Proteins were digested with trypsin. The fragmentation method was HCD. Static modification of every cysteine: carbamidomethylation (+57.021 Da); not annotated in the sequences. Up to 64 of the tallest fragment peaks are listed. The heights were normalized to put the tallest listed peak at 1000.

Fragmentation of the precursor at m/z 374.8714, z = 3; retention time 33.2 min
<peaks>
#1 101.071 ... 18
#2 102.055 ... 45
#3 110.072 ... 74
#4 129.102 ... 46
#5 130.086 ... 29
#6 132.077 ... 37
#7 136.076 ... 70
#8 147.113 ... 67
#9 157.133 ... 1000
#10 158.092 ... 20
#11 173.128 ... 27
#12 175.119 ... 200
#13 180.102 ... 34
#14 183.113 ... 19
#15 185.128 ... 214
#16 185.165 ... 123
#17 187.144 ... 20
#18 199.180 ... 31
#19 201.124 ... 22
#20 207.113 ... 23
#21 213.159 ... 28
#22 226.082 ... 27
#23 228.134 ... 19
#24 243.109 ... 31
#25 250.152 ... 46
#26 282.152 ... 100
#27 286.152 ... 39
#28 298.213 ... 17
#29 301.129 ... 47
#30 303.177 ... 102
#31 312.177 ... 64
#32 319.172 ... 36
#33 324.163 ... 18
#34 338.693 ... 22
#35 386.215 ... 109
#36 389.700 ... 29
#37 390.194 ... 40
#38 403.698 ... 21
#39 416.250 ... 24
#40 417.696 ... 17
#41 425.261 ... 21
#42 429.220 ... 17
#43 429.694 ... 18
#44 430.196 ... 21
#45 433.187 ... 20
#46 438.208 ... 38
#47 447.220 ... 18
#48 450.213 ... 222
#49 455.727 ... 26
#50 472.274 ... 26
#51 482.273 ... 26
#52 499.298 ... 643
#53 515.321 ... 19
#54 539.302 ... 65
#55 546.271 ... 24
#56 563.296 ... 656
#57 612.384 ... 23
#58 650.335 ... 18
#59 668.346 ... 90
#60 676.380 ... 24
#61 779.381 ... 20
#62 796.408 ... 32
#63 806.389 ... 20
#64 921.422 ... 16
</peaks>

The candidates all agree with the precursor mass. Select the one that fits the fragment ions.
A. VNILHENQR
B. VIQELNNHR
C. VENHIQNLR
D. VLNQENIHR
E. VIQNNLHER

D, VLNQENIHR. b and y ions with a match: 4 for A, 4 for B, 1 for C, 8 for D and 4 for E.

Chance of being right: 99%
Interpreted peaks: y1 175.119; a2 185.165; y5 668.346; imm. H 110.072; y4 539.302; y2 312.177; imm. E 102.055; y6-NH3 2+ 390.194; y6 796.408; y6-H2O 2+ 389.700; b2 213.159; y7 2+ 455.727; y3 425.261; y1-NH3 158.092; y6-NH3 779.381; imm. Q 101.071; y5-H2O 650.335